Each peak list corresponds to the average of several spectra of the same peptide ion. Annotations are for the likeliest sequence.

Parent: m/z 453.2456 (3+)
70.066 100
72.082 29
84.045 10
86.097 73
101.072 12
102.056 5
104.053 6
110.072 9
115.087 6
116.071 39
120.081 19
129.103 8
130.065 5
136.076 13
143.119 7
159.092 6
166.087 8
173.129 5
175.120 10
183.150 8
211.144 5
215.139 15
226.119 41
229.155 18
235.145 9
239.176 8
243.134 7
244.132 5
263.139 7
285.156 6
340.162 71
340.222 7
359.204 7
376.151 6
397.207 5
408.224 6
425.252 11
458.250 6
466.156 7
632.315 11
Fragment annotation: {"175.120": "y1", "359.204": "y3", "632.315": "y5", "285.156": "b3", "70.066": "immonium P", "84.045": "immonium Q-NH3", "86.097": "immonium L/I", "101.072": "immonium Q", "159.092": "immonium W"}
First choice: NGLLSIQSWSPR (90%)
Mods: none
Calculated monoisotopic mass: 1356.7150 Da
Bond coverage: 4 of 11
Residues the ladder does not order: N1-L3, L4-Q7, S8-W9, S10-P11

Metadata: This one is from Escherichia coli. Precursors were fragmented using HCD.